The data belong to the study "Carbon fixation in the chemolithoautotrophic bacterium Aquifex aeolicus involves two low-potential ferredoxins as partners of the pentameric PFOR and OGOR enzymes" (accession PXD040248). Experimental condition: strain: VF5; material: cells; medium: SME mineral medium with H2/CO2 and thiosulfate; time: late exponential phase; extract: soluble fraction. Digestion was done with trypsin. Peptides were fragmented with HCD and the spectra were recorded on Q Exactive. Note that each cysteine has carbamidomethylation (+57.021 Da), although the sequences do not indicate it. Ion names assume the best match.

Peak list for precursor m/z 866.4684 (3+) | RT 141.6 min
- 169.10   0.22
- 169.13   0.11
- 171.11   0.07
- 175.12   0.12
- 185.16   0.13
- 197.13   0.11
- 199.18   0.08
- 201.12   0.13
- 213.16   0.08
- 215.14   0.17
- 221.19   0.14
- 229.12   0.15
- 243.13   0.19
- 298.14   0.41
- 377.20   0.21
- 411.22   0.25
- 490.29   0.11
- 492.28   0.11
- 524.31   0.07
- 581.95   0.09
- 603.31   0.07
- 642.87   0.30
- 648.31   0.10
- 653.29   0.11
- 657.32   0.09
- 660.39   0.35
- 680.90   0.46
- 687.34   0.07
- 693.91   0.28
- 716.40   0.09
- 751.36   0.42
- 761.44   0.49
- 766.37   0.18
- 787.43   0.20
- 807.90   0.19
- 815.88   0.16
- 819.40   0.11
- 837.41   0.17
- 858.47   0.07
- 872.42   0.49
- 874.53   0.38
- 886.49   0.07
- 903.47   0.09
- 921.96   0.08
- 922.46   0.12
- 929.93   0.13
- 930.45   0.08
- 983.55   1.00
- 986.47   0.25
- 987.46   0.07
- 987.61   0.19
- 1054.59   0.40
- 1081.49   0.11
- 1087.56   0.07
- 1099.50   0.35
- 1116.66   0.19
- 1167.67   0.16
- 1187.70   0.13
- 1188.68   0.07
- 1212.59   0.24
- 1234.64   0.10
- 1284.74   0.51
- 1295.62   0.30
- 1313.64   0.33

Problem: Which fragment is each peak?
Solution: 377.20 is y3, 490.29 is y4, 660.39 is y6, 761.44 is y7, 874.53 is y8, 987.61 is y9, 1116.66 is y10, 1187.70 is y11, 1284.74 is y12, 642.87 is y12++, 653.29 is b6, 766.37 is b7, 837.41 is b8, 1099.50 is b10, 1212.59 is b11, 1313.64 is b12, 657.32 is b12++, 819.40 is b8-H2O, 1081.49 is b10-H2O, 1295.62 is b12-H2O, 648.31 is b12-H2O++, 298.14 is PAE internal, 411.22 is PAEL internal, 524.31 is PAELI internal

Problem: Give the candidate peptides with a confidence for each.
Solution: ESDALHLAFDITPAELITGIITEK
Confidence in the match: 0.90

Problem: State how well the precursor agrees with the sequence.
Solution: Expected m/z 866.4618; deviation +7.6 ppm.